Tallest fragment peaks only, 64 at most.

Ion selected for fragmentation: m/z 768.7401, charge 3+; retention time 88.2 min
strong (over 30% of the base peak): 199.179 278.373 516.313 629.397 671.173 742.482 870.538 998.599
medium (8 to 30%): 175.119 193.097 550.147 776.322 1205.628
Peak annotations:
175.119 y1 +R
516.313 y4 +EVL
629.397 y5 +I
742.482 y6 +L
870.538 y7 +Q
998.599 y8 +Q
193.097 a2
Candidate sequences:
  GYDNQVIMNASLQQLIEVLR (prob. 90%)
PTMs: none
Error: +1.8 ppm
Matched intensity: 57%
Species: Saccharomyces cerevisiae
Measured neutral mass: 2303.198 Da

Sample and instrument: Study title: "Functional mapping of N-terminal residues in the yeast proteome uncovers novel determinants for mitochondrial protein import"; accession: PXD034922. Sample: Saccharomyces cerevisiae. Sample details: strain: BY4741; material: cells; genotype: ARD1-protein A tagged; treatment: bait Ard1p (NatA); extract: IgG affinity purification of translating ribosomes (sel-TRAP). Proteins were proteolysed with trypsin. Instrument used: Q Exactive. Fragmentation used: HCD.